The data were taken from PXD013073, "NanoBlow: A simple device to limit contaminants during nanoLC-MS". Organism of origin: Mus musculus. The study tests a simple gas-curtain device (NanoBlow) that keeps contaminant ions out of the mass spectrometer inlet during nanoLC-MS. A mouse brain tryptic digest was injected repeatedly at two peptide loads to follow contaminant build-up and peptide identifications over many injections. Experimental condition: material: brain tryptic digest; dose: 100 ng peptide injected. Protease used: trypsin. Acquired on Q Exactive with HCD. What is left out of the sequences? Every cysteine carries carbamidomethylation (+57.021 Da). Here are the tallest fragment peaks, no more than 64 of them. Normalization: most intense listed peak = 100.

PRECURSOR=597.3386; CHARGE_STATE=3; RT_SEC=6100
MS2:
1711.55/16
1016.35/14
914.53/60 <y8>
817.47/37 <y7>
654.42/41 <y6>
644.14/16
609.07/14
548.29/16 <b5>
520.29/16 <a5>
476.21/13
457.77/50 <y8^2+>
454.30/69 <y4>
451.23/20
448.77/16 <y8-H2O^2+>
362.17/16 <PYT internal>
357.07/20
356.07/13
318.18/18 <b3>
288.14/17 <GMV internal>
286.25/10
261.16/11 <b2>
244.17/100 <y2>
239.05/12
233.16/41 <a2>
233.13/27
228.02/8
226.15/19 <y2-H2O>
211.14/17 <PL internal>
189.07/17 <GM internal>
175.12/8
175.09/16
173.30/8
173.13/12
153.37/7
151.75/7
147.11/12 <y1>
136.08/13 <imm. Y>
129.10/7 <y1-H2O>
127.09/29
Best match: LFGMVLGSAPYTVPLPK (0.99)
PTMs: none
Calculated mass: 1788.9848 Da
Matched intensity: 69%
Bonds covered: 9 of 16
Source protein: MICOS complex subunit Mic60 (Immt, Q8CAQ8)
Observed mass: 1788.994 Da